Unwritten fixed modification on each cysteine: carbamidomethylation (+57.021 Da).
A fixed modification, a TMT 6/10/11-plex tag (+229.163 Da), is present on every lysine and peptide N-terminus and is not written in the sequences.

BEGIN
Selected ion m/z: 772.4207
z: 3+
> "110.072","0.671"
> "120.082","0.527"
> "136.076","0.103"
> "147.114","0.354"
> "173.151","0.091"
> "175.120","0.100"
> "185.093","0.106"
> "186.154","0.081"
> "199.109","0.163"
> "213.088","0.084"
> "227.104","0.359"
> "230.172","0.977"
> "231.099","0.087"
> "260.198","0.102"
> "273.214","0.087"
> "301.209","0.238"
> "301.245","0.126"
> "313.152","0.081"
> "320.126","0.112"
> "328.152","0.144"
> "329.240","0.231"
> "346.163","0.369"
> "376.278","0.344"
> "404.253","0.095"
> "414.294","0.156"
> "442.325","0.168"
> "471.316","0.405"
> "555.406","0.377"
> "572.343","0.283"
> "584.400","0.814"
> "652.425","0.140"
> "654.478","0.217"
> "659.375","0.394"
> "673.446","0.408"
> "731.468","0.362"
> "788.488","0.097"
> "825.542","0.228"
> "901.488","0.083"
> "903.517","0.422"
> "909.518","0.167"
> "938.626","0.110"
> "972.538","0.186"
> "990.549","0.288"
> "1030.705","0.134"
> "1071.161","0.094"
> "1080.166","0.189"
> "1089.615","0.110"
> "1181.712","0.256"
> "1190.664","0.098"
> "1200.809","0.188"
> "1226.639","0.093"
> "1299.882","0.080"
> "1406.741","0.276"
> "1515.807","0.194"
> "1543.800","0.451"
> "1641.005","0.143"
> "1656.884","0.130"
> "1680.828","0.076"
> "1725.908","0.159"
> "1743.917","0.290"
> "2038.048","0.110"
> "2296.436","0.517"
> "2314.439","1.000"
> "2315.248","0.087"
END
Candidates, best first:
- VILVGNLGADPETRYLPSGD (prob. 75%)
- other (prob. 25%)
Observed mass: 2314.240 Da
Annotated peaks: 329.240 = b1, 442.325 = b2, 555.406 = b3, 654.478 = b4, 825.542 = b6, 938.626 = b7, 1181.712 = b10, 301.245 = a1, 2315.248 = parent, 136.076 = Y immonium, 230.172 = whole tag

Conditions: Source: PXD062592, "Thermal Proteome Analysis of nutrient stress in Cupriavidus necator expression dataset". The sample was obtained from Cupriavidus necator H16. Conditions of this sample: strain: H16; material: cells. The peptides result from digestion with trypsin. The instrument in this experiment was Q Exactive. Fragments with a clear isotope pattern were recalculated as singly charged ions.